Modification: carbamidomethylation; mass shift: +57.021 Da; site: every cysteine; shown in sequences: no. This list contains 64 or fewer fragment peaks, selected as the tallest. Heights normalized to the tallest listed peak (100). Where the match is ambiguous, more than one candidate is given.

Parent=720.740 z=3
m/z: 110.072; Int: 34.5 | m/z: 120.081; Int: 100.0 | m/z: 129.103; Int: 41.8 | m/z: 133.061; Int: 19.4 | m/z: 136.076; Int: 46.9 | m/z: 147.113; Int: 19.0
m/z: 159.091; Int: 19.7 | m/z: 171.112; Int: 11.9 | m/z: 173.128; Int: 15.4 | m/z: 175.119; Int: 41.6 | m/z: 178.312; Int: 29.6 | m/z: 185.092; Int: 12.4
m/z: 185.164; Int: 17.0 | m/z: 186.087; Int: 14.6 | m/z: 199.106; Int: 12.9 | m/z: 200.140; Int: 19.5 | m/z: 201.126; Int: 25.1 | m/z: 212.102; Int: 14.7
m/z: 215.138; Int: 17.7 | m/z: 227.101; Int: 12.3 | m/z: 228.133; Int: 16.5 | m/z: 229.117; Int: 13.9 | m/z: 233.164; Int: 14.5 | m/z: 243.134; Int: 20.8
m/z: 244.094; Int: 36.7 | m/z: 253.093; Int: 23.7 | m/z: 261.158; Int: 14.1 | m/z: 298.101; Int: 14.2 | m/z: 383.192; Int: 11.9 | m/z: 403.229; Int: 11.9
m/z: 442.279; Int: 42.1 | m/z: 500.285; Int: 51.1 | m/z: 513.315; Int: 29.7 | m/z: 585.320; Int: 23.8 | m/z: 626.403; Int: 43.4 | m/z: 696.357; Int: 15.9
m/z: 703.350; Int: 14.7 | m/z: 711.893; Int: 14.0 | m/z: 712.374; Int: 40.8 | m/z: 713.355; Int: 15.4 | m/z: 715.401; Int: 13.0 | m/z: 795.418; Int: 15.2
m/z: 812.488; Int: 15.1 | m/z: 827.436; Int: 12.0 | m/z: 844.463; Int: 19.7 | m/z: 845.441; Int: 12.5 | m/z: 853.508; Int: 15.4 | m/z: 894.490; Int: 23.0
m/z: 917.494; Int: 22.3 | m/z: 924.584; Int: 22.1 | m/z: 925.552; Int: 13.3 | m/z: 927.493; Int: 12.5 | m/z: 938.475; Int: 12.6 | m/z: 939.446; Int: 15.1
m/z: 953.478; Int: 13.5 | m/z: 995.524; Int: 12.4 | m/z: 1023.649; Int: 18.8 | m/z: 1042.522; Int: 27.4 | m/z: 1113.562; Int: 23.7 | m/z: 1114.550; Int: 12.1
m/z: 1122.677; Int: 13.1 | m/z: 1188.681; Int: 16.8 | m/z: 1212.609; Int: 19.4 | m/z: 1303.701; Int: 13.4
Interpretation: DQPADLLADVVVANILAGPLR
Confidence: probable
Lower-ranked matches: none in contention
Monoisotopic mass: 2159.1950 Da
Bonds covered: 7 of 20
Neutral mass: 2159.198 Da
Fragment matches: 175.119 (y1), 244.094 (b2), 442.279 (y4), 513.315 (y5), 626.403 (y6), 939.446 (b9), 1023.649 (y10)

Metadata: The protease here was trypsin. The fragmentation method was HCD, and the measurements were made on Orbitrap Fusion Lumos.